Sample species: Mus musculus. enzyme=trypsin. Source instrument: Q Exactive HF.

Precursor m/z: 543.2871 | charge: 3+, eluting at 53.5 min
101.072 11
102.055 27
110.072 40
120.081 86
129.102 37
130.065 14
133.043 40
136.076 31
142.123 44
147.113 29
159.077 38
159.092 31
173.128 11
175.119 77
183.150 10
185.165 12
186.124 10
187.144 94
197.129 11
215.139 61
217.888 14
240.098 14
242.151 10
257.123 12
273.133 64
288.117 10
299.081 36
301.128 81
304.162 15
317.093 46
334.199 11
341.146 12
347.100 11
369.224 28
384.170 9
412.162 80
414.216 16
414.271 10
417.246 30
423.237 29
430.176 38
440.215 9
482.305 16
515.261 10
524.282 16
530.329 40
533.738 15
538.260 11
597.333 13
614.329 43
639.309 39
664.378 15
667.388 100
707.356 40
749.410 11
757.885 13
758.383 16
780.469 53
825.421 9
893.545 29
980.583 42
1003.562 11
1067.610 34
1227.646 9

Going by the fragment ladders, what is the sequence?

In neutral form, the 3+ precursor at m/z 543.2871 has a mass of 1626.839 Da.

y ladder, starting at 19.018 for water plus a proton, read from the C-terminus:
y1 175.119: +156.101 = R
y2 304.162: +129.043 = E
y3 417.246: +113.084 = L/I
y4 530.329: +113.083 = L/I
y5 667.388: +137.059 = H
y6 780.469: +113.081 = L/I
y7 893.545: +113.076 = L/I
y8 980.583: +87.038 = S
y9 1067.610: +87.027 = S
y10 1227.646: +160.036 = C(+57.02)
Final y -> MH+: 400.20 = an open gap

Combined: [400.20 Da]C(cam)SSLLHLLER. These steps give only the mass of each gap. I and L are not distinguished.

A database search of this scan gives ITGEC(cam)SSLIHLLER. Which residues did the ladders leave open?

Gap 400.20 -> ITGE (400.196)
The peptide's calculated mass is 1626.840 Da.

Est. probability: 0.99
Peaks accounted for: [(102.055, "Imm-E"), (110.072, "Imm-H"), (133.043, "Imm-C(cam)"), (175.119, "y1"), (187.144, "a2"), (197.129, "b2-18"), (215.139, "b2"), (288.117, "TGE internal"), (304.162, "y2"), (334.199, "y5^2"), (347.100, "GEC(cam) internal"), (417.246, "y3"), (530.329, "y4"), (614.329, "y10^2"), (667.388, "y5"), (707.356, "y12^2"), (757.885, "y13^2"), (758.383, "y13^2 isotope"), (780.469, "y6"), (893.545, "y7"), (980.583, "y8"), (1067.610, "y9"), (1227.646, "y10")]